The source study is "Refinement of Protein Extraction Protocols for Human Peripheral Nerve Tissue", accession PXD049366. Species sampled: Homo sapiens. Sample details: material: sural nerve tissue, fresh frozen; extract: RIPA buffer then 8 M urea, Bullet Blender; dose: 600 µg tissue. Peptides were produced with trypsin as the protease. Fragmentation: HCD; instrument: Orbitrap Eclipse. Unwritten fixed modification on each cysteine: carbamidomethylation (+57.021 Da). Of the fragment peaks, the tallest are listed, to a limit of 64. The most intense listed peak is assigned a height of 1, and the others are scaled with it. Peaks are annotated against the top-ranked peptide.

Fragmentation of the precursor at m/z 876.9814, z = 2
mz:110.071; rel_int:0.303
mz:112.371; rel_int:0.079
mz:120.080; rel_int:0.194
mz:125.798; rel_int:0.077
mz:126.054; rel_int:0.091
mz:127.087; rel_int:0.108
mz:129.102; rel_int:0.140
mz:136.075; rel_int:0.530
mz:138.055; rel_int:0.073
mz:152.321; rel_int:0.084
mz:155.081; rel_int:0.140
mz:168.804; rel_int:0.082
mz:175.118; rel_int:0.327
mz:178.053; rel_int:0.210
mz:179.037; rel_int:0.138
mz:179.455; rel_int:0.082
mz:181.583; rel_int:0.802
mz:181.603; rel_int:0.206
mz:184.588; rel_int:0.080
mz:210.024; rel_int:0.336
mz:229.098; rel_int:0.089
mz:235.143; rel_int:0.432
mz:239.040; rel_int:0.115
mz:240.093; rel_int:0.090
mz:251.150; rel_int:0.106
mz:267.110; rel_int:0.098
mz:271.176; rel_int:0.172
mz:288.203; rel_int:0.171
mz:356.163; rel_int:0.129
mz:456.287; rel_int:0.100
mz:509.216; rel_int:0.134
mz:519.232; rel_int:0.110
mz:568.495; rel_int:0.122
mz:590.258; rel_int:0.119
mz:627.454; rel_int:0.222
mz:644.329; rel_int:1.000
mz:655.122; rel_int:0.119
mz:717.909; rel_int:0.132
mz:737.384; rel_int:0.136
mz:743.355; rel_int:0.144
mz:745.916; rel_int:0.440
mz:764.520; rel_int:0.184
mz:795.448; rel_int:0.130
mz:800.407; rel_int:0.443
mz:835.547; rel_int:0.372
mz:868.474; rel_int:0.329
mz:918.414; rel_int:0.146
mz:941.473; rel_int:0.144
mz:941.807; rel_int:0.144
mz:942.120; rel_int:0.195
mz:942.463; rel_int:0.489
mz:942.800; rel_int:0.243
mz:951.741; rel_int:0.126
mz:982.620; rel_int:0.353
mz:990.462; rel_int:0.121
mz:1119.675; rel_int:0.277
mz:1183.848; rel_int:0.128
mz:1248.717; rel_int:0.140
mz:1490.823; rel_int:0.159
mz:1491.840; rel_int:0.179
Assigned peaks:
y1	175.118
y2	288.203
y5	627.454
y6	764.520
y7	835.547
y8	982.620
y9	1119.675
y10	1248.717
y13	1490.823
y13^2	745.916
y14^2	795.448
b8	918.414
y2-NH3	271.176
a2	235.143
parent-NH3^2	868.474
H immonium	110.071
F immonium	120.080
Y immonium	136.075
Best match: YVGGQEHFAHLLILR
ID confidence: 99%
Modifications: none
Molecular formula: C82H125N23O20
Calculated monoisotopic mass: 1751.9471 Da
Intensity explained: 39%
Bonds covered: 10 of 14
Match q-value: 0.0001
From protein: Alpha-1-acid glycoprotein 1 (ORM1, P02763)
Position in protein: 109-123
Protein's organism: Homo sapiens
Residues the ladder does not order: G3-Q5